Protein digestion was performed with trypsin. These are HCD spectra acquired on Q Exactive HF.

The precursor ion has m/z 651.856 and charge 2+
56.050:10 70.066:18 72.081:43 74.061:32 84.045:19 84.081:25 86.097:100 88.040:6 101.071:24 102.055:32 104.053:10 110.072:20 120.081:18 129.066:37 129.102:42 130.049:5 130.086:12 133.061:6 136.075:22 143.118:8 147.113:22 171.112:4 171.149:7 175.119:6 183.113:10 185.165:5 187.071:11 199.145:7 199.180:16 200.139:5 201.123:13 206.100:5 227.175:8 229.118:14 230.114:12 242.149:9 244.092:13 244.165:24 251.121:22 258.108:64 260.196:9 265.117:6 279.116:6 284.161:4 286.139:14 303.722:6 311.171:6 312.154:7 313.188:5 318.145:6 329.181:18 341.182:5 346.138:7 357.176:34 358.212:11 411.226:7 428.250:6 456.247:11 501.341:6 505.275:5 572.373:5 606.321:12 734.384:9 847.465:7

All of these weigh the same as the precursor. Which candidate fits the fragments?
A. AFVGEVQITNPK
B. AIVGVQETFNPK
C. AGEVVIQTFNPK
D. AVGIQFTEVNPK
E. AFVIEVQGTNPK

C, namely AGEVVIQTFNPK. b and y ions matched in the spectrum: 3 for A, 5 for B, 11 for C, 4 for D and 3 for E.

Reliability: almost certain
Peaks accounted for:
m/z 147.11: y1
m/z 244.17: y2
m/z 358.21: y3
m/z 505.28: y4
m/z 606.32: y5
m/z 734.38: y6
m/z 847.47: y7
m/z 129.07: b2
m/z 258.11: b3
m/z 357.18: b4
m/z 456.25: b5
m/z 129.10: y1-H2O
m/z 130.09: y1-NH3
m/z 341.18: y3-NH3
m/z 101.07: a2
m/z 230.11: a3
m/z 329.18: a4
m/z 428.25: a5
m/z 171.15: internal-VV-CO
m/z 187.07: internal-GE
m/z 199.15: internal-VV
m/z 201.12: internal-EV-CO
m/z 229.12: internal-EV
m/z 242.15: internal-IQ
m/z 286.14: internal-GEV
m/z 70.07: imm(P)
m/z 72.08: imm(V)
m/z 74.06: imm(T)
m/z 84.05: imm(E-H2O)
m/z 84.08: imm(K-NH3)
m/z 86.10: imm(L/I)
m/z 102.06: imm(E)
m/z 120.08: imm(F)